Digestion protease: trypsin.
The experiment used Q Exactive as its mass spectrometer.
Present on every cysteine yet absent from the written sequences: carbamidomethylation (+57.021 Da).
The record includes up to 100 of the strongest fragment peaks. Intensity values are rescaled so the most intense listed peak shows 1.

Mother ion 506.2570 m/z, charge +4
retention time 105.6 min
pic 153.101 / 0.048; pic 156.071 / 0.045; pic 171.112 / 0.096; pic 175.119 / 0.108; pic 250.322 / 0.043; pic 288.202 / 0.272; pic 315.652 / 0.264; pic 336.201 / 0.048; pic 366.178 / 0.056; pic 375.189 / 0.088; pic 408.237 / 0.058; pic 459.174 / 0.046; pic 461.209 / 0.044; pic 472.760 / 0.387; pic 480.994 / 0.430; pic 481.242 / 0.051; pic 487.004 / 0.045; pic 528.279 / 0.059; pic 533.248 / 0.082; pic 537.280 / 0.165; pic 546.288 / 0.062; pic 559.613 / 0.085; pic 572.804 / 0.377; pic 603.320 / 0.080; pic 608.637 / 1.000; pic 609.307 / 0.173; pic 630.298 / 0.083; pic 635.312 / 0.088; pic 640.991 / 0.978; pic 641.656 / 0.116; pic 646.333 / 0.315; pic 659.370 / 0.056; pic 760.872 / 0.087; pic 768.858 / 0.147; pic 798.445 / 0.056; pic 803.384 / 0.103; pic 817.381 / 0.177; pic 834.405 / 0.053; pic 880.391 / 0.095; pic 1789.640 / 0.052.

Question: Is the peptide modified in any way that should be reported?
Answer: None.

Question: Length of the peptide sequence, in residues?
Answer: Number of residues: 16.

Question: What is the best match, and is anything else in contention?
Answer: TPFRNDFAEERLEELR 99%

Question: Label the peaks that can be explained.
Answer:
171.112 → a(2)
175.119 → y(1)
288.202 → y(2)
366.178 → b(6)++
408.237 → y(6)++
472.760 → y(7)++
480.994 → y(15)++++
481.242 → y(15)++++ isotope
528.279 → y(4)-H2O
533.248 → internal-FRND
537.280 → y(8)++
546.288 → y(4)
559.613 → y(13)+++
572.804 → y(9)++
608.637 → y(14)+++
630.298 → internal-PFRND
640.991 → y(15)+++
646.333 → y(10)++
659.370 → y(5)
760.872 → y(12)++
798.445 → y(6)-NH3
803.384 → b(13)++